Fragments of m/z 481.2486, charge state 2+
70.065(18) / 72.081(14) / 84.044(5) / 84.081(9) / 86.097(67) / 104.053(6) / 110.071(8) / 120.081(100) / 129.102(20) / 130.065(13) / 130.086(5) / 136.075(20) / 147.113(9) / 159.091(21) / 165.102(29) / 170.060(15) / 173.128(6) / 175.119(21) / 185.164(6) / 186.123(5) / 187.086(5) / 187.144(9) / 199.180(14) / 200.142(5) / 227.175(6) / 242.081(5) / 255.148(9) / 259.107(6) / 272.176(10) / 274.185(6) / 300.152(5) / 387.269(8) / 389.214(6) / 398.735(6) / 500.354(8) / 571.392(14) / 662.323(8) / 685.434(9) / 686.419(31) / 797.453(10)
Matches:
* WLSWNQK (prob. 50%)
Assignments: 147.113 is y1, 389.214 is y3, 662.323 is y5, 129.102 is y1-H2O, 130.086 is y1-NH3, 272.176 is a2, 84.044 is imm(Q-NH3), 84.081 is imm(K-NH3), 86.097 is imm(L/I), 159.091 is imm(W)

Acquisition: Material from Homo sapiens was analysed. Recorded for this sample: material: saliva. Protease used: trypsin. Note that the data were acquired on Q Exactive with HCD fragmentation.